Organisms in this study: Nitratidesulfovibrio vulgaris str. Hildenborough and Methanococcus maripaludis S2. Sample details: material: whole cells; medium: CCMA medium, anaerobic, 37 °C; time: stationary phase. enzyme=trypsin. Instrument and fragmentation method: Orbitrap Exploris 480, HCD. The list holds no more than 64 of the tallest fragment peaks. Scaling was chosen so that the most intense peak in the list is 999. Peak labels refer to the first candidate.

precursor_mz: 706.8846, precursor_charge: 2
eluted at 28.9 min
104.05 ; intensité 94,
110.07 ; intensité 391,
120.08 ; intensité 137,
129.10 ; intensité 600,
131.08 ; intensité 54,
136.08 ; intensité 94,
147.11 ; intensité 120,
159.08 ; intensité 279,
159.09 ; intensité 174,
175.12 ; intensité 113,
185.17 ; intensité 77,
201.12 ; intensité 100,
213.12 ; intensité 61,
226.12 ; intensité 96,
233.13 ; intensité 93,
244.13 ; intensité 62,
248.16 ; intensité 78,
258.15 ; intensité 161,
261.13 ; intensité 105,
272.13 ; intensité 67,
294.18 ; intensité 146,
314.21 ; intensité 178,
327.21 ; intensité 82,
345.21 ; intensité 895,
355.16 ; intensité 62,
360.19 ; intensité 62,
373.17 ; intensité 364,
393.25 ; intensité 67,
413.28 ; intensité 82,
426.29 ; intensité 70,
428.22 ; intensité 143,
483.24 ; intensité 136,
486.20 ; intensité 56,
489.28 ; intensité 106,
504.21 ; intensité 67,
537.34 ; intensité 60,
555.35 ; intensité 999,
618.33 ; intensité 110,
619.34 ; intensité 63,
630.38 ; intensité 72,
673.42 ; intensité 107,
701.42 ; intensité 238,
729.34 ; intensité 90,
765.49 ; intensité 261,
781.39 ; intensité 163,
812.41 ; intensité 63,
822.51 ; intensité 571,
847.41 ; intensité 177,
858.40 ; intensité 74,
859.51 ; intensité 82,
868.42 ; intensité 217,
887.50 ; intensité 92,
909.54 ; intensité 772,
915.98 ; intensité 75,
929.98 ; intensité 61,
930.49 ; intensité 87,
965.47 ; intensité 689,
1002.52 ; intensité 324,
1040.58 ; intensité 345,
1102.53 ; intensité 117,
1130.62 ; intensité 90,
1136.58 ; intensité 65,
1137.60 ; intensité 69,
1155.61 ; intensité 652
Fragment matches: y1 +K = 147.11, y2 +T = 248.16, y3 +P = 345.21, y5 +PL = 555.35, y7 +PI = 765.49, y8 +G = 822.51, y9 +S = 909.54, y10 +M = 1040.58, y11 +D = 1155.61, b2 +TG = 159.08, b3 +V = 258.15, b4 +D = 373.17, b5 +M = 504.21, b9 = 858.40, y1-H2O = 129.10, y3-H2O = 327.21, y5-H2O = 537.34, y11-H2O = 1137.60, b5-H2O = 486.20, a2 = 131.08, int. GVD = 272.13, immonium M = 104.05
Interpretation: TGVDMSGPIPLPTK (confident, 99%)
Modified residues: none
Error: +11.7 ppm
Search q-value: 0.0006
Neutral mass: 1411.755 Da
Residues whose order the peaks leave open: T1-G2, P8-I9, P10-L11